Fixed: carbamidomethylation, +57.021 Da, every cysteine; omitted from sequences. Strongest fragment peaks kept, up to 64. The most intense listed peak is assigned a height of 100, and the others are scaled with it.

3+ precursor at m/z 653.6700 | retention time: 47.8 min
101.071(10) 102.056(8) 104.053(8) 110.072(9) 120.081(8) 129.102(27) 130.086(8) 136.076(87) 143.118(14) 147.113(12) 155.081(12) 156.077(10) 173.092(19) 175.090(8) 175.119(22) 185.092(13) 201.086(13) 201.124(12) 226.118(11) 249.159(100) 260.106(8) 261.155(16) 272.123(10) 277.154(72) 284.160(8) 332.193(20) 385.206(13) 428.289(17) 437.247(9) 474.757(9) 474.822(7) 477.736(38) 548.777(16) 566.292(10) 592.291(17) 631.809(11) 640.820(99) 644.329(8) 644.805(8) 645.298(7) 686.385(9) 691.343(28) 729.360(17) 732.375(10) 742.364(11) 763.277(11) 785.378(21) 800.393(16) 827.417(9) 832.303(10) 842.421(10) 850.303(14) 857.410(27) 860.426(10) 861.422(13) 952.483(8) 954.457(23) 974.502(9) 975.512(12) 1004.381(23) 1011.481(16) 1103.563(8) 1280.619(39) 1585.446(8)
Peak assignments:
- Imm-H, 110.072
- y(1)-H2O, 129.102
- y(1)-NH3, 130.086
- Imm-Y, 136.076
- y(1), 147.113
- internal-PS, 185.092
- internal-LS, 201.124
- a(2), 249.159
- y(3), 261.155
- internal-PSS, 272.123
- b(2), 277.154
- y(4), 332.193
- y(13)++, 548.777
- y(14)++, 592.291
- y(15)-H2O++, 631.809
- y(15)++, 640.820
- y(16)++, 691.343
- y(18)++, 785.378
- y(11), 952.483
- y(15), 1280.619
Assignment: IYLSTTPSSGGGHVNGVAGGK (99%)
Theoretical neutral mass: 1957.9858 Da
Bond coverage: 10 of 20
From protein: Nucleoporin Nup133/Nup155-like N-terminal domain-containing protein (AXG93_4031s1120, A0A176WFD6)
Residues: 352-372
Organism: Marchantia polymorpha
Stretches of unproven order: I1-Y2, S4-T5, S9-G10, G11-V17
Looks chimeric with: SSDDRSDSPGPGAYEVYR, 3+, precursor 653.29. Ions: y(1) 175.119, y(3) 437.247, y(4) 566.292, y(6) 800.393, y(7) 857.410, y(9) 1011.481

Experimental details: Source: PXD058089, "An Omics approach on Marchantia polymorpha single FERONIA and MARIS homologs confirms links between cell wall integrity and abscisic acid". Sample source (organism): Marchantia polymorpha. Conditions of this sample: run type: fraction series; material: thallus with rhizoids; pooled conditions: Tak-1, Tak-2, Mpfer-1, Mpmri-1; extract: strong cation exchange fractionation; fraction: SCX fraction 7. Protein cleavage by trypsin. Acquired on Q Exactive Plus with HCD.